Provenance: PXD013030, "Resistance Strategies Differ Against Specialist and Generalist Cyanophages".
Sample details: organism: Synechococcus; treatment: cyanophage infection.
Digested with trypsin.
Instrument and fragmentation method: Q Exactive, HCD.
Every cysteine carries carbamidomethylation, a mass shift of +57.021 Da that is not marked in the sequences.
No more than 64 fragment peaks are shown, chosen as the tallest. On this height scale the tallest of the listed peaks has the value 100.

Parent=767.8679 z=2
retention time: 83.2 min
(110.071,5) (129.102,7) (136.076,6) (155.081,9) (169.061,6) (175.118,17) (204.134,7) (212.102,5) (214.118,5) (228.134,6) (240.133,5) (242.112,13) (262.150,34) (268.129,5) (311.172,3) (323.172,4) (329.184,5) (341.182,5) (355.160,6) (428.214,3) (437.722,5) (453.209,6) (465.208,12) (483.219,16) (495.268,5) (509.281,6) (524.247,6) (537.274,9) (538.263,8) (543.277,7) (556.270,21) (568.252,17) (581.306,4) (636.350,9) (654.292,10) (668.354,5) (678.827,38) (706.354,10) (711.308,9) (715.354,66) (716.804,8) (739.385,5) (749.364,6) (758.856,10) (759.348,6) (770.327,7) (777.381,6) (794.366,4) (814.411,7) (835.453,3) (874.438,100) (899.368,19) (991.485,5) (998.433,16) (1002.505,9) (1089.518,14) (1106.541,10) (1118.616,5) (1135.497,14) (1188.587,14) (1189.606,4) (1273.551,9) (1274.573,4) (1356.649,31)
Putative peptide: INTAHVEYETDSR
Est. probability: 90%
Modifications: none
Elemental formula: C64H99N19O25
Calculated monoisotopic mass: 1533.7059 Da
Neutral mass: 1533.721 Da
Cleavage: one end was not made by the enzyme
Order not shown by the fragments: Y8-D11
Peaks accounted for: 262.150 is y2 | 899.368 is y7 | 175.118 is y1 | 568.252 is y9^2 | 998.433 is y8 | 1135.497 is y9 | 654.292 is y11^2 | 758.856 is p-H2O^2 | 636.350 is b6 | 537.274 is b5 | 711.308 is y12^2 | 1273.551 is b11 | 770.327 is y6 | 136.076 is imm Y | 759.348 is p-NH3^2 | 509.281 is a5 | 228.134 is b2 | 110.071 is imm H | 329.184 is b3 | 311.172 is b3-H2O